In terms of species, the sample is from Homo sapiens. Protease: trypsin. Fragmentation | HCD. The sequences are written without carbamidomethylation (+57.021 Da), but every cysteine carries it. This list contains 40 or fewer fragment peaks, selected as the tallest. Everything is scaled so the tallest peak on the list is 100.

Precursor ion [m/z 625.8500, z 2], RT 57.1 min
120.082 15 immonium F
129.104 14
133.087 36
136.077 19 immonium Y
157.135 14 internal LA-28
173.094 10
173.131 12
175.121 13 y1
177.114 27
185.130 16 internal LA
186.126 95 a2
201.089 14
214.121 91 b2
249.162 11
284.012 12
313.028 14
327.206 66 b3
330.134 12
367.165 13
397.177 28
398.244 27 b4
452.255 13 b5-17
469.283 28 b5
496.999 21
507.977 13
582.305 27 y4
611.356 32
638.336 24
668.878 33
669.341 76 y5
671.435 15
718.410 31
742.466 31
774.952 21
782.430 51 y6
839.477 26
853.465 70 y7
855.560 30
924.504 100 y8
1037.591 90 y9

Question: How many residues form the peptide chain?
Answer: Its length is 11 residues.

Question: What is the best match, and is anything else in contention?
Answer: NVLAAISPYFR, almost certain, 99%

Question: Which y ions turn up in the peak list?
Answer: y1, y4, y5, y6, y7, y8 and y9.

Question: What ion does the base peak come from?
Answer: m/z 924.504: y8, the last 8 residues (AAISPYFR), charge 1+.